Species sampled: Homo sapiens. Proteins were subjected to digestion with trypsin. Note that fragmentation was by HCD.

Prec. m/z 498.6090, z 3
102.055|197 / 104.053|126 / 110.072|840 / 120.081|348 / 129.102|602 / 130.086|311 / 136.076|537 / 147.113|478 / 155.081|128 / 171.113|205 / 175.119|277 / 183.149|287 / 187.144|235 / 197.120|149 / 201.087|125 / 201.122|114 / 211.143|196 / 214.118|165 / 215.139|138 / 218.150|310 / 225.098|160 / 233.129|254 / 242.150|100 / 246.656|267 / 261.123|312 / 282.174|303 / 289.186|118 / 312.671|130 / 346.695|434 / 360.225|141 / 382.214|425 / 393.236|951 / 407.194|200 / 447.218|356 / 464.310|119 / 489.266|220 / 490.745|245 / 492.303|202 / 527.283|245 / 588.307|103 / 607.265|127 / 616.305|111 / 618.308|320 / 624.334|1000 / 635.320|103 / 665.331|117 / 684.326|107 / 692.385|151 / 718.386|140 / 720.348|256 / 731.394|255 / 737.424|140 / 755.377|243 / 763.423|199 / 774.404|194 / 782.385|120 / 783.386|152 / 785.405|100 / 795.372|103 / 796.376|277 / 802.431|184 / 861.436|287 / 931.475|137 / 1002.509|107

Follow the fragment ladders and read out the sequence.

Precursor m/z 498.6090, charge 3+, neutral mass 1492.805 Da.

The y series is read from the C-terminus and starts from water plus a proton (19.018):
y1 147.113: +128.095 = K
y2 218.150: +71.037 = A
y3 289.186: +71.036 = A
y4 360.225: +71.039 = A
y5 489.266: +129.041 = E
y6 618.308: +129.042 = E
y7 731.394: +113.086 = L/I
y8 802.431: +71.037 = A
y9 931.475: +129.044 = E
y10 1002.509: +71.034 = A
From the last y ion to the intact peptide (MH+): 491.30 = an unassigned stretch

b-ion ladder, read starting at the N-terminus, from a single proton (1.007):
b(n) 393.236: +392.229 = an unassigned stretch
b(n) 492.303: +99.067 = V
b(n) 692.385: +200.082 = a mass that would fit A + E
b(n) 763.423: +71.038 = A

Putting the steps together: [392.229 Da]VAEALEEAAAK. This is not a full sequence. L = Leu or Ile.

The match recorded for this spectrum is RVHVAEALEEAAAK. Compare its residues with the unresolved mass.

392.229 Da is RVH, whose residues add up to 392.228.
Its calculated mass is 1492.800 Da, and the precursor gives 1492.805.

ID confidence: 0.99
Identified fragments:
393.236,b_3
110.072,immonium H
129.102,y_1-H2O
147.113,y_1
346.695,b_6++
382.214,b_7++
120.081,b_2-NH3++
618.308,y_6
130.086,y_1-NH3
218.150,y_2
282.174,b_5++
246.656,b_4++
731.394,y_7
489.266,y_5
171.113,internal VA
492.303,b_4
763.423,b_7
102.055,immonium E
802.431,y_8
214.118,internal AAA
692.385,b_6
197.120,b_3++
360.225,y_4
931.475,y_9
201.087,internal AE
464.310,a_4
289.186,y_3
201.122,y_2-NH3
1002.509,y_10
785.405,y_8-NH3